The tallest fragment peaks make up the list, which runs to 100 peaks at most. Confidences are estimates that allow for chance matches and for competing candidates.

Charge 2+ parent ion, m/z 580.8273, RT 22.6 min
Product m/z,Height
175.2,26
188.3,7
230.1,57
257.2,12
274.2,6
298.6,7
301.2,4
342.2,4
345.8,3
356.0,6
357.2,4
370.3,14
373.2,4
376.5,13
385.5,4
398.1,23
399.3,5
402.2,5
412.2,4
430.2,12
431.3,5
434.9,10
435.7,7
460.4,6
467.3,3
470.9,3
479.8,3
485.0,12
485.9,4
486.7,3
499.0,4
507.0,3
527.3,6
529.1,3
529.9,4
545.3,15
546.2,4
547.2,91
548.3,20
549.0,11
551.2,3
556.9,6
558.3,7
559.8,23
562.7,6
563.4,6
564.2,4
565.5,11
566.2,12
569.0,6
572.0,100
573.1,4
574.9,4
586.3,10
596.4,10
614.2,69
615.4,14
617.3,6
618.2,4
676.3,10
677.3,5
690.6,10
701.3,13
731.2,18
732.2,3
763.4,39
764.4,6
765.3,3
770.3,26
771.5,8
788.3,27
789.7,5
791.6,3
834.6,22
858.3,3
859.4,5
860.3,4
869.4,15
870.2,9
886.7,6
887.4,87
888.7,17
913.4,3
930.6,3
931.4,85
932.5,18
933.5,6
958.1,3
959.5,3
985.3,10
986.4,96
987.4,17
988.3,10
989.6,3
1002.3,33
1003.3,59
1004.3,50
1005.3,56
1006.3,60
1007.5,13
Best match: [TMT6plex]-PASESSVVR, probability 99%
Formula: C46[13C]4H86N13[15N]O17
Theoretical neutral mass: 1159.6400 Da
Mass error: +0.0 ppm
Intensity explained: 45%
Bonds covered: 7 of 8
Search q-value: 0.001
Organism: Mus musculus
Order not fixed by the main ion series: P1-A2
Ions assigned: 175.2: y1 | 370.3: a2 | 373.2: y3 | 398.1: b2 | 399.3: b2 isotope | 467.3: b3-H2O | 547.2: y5 | 548.3: y5 isotope | 572.0: precursor-H2O 2+ | 586.3: a4 | 614.2: b4 | 615.4: b4 isotope | 676.3: y6 | 677.3: y6 isotope | 701.3: b5 | 763.4: y7 | 764.4: y7 isotope | 770.3: b6-H2O | 771.5: b6-H2O isotope | 788.3: b6 | 869.4: b7-H2O | 887.4: b7 | 986.4: b8 | 987.4: b8 isotope

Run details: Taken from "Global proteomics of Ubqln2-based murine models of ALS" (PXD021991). The study's record names Homo sapiens and Mus musculus. Urea lysis, reduction/alkylation, methanol-chloroform precipitation, LysC/trypsin digestion, TMT10-plex labelling, basic-pH reversed-phase fractionation (12 fractions), nanoLC C18 with SPS-MS3 on an Orbitrap Fusion. The sample: material: hippocampus; tmt channels: Ubqln2 knockout and wild type littermates mixed; method: TMT10-plex SPS-MS3, Orbitrap Fusion; fraction: 8. Digestion was done with trypsin. Fragmentation was done with CID. Fragments were measured at unit resolution, so match them within 0.5 m/z.